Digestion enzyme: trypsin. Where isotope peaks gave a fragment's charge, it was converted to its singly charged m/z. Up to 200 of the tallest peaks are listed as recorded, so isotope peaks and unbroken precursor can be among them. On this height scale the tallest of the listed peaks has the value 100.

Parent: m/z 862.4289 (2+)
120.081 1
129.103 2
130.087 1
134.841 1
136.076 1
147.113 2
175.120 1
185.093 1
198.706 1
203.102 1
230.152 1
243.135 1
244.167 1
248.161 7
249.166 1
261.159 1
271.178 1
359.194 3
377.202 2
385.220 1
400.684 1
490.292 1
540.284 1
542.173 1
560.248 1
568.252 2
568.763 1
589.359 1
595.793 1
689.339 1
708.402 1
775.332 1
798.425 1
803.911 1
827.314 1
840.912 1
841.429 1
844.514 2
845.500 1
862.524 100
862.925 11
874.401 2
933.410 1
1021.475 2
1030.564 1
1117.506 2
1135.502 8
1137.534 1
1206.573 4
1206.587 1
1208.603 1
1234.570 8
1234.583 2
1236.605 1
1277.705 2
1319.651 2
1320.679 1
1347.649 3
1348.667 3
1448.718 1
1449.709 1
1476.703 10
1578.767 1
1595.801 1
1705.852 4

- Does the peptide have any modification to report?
  None to report.

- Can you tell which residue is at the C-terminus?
  K, lysine.

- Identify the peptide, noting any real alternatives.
  TTEDGRDVFNVLETK (prob. 0.99)

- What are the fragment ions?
  147.11  y(1)
248.16  y(2)
377.20  y(3)
490.29  y(4)
589.36  y(5)
1277.71  y(11)
203.10  b(2)
775.33  b(7)
874.40  b(8)
1021.48  b(9)
1135.50  b(10)
568.25  b(10)^2
1234.57  b(11)
1347.65  b(12)
1476.70  b(13)
129.10  y(1)-H2O
130.09  y(1)-NH3
230.15  y(2)-H2O
359.19  y(3)-H2O
185.09  b(2)-H2O
1117.51  b(10)-H2O
1206.57  a(11)
243.14  int. LE
120.08  F immonium
249.17  y(2) M+1

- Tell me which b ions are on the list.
  b2, b7, b8, b9, b10, b11, b12 and b13.

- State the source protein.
  Trafficking protein particle complex subunit (LOC113497809, A0A7E5VYD8, Trichoplusia ni), residues 75 to 89.